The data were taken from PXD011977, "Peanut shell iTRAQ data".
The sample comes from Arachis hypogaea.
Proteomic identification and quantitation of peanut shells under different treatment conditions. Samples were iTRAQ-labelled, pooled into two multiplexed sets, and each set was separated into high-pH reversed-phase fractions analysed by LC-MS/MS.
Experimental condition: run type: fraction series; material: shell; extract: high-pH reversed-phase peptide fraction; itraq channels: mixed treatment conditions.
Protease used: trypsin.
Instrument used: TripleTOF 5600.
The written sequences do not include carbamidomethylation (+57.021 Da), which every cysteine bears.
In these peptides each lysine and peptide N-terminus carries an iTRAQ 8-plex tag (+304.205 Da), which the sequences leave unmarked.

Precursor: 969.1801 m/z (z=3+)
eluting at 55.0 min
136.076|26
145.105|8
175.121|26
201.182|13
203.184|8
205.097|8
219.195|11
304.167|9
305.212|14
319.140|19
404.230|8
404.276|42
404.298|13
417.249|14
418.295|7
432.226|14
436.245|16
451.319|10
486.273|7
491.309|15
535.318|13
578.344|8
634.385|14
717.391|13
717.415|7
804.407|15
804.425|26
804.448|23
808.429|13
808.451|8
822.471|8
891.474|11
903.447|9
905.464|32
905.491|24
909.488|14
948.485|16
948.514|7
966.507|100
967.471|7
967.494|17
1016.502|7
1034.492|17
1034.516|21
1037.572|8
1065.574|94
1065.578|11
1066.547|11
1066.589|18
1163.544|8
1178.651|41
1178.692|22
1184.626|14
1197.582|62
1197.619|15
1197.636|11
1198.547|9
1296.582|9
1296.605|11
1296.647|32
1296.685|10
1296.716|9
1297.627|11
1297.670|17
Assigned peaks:
Y immonium 136.076
y(1) 175.121
internal FG 205.097
y(2) 304.167
intact tag 305.212
internal FGN 319.140
b(1) 404.276
y(3) 417.249
internal IFGN 432.226
b(2) 491.309
b(3) 578.344
y(6) 717.391
y(7) 804.425
b(5) 808.429
b(6)-H2O 891.474
y(8) 905.464
b(6) 909.488
b(7)-H2O 948.485
b(7) 966.507
y(9)-H2O 1016.502
y(9) 1034.516
b(8) 1065.574
b(9) 1178.651
y(10) 1197.582
y(11) 1296.647
Proposed sequence: VSSTETGVIFGNIVYETSSNVLER - near certain
Modified residues: only the fixed ones | Molecular formula: C120[13C]7H205N32[15N]O44 | Theoretical neutral mass: 2904.5023 Da | Mass error: +5.5 ppm | Matched intensity: 59% | Cleavages seen: 17 of 23 | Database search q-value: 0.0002 | Measured neutral mass: 2904.518 Da
Probable second peptide in the scan: MVVSTYQAASGAGAAAMEELEQQTR, charge 3, m/z 968.48; its peaks: y(3) 404.230, b(5) 822.471, y(9) 1163.544, b(8) 1184.626